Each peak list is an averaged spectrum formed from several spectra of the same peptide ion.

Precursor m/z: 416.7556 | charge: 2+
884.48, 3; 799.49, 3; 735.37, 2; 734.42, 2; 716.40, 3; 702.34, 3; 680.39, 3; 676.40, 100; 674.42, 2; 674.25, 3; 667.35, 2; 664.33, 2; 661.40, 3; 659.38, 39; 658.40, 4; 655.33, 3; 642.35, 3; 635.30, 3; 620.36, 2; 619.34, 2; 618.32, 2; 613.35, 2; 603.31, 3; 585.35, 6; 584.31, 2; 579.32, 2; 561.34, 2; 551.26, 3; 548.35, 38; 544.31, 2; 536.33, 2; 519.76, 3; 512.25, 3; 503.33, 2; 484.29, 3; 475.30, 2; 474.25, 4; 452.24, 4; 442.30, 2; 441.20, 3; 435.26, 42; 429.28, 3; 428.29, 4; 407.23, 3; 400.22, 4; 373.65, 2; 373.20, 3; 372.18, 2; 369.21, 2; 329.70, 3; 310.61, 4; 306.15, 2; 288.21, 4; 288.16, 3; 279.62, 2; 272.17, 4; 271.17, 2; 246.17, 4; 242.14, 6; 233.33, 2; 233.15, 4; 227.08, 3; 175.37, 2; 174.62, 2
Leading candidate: GVQLFLR, 0.98
Modifications: none | Elemental formula: C39H65N11O9 | Order not shown by the fragments: G1-V2
Peak annotations:
288.21: y2+ +LR
435.26: y3+ +F
548.35: y4+ +L
676.40: y5+ +Q
658.40: b6+
271.17: y2-NH3+
659.38: y5-NH3+

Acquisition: The biological source of the sample is Zea mays. Fragmentation: CID.